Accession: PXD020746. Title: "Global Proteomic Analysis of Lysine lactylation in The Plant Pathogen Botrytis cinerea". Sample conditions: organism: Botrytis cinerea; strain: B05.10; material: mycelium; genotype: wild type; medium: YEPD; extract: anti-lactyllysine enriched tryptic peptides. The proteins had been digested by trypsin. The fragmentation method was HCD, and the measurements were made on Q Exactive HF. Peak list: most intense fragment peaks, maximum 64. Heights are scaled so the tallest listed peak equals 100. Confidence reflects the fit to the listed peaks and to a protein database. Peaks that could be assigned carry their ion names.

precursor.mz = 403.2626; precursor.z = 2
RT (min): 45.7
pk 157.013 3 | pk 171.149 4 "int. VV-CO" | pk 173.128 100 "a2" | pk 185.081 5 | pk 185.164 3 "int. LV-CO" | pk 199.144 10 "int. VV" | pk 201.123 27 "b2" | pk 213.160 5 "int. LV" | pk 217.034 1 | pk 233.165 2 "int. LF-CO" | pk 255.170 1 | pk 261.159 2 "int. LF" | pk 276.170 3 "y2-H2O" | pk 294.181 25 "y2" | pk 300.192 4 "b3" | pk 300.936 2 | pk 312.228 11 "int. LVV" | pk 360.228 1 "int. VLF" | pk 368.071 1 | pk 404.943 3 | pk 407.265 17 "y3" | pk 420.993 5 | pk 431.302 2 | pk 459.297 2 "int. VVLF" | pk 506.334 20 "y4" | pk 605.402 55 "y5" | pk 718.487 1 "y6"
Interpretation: SLVVLFK (high, 99%)
Chemical formula: C40H68N8O9
Error: -0.3 ppm
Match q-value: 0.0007
Residues the ladder does not order: F6-K7